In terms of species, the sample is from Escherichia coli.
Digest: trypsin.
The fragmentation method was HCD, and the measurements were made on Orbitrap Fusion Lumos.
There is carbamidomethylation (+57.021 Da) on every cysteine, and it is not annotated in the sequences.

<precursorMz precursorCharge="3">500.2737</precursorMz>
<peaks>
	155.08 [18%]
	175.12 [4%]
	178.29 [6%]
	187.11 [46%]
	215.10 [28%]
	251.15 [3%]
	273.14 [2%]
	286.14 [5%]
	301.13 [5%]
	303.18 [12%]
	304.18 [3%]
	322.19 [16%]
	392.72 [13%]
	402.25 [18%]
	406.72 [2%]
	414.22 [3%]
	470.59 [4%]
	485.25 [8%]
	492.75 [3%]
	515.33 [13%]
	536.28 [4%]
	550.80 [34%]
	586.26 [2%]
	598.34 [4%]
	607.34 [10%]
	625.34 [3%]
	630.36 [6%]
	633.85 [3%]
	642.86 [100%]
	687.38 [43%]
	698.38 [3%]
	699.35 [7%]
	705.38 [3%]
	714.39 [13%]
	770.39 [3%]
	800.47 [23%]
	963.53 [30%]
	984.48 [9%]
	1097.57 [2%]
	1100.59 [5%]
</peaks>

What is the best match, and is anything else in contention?
* AE[Methyl]AIHYIGDLVQR	90%

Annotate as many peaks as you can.
  175.12 y1
  187.11 a2
  215.10 b2
  251.15 internal-IH
  273.14 internal-HY-CO
  286.14 b3
  301.13 internal-HY
  303.18 y2
  322.19 internal-AIH
  402.25 y3
  406.72 b7++
  414.22 internal-IHY
  485.25 internal-AIHY
  492.75 b9++
  515.33 y4
  536.28 b5
  550.80 y9++
  598.34 y10-H2O++
  607.34 y10++
  630.36 y5
  633.85 y11-H2O++
  642.86 y11++
  687.38 y6
  699.35 b6
  705.38 y12-H2O++
  714.39 y12++
  800.47 y7
  963.53 y8
  984.48 b9
  1097.57 b10
  1100.59 y9

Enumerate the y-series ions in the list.
y1, y2, y3, y4, y5, y6, y7, y8, y9, y10, y11 and y12.

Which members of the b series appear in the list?
b2, b3, b5, b6, b7, b9 and b10.

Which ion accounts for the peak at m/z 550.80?
The peak at m/z 550.80 is the ion y9++, which here means the last 9 residues (HYIGDLVQR), charge 2+.

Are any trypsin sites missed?
The peptide contains none.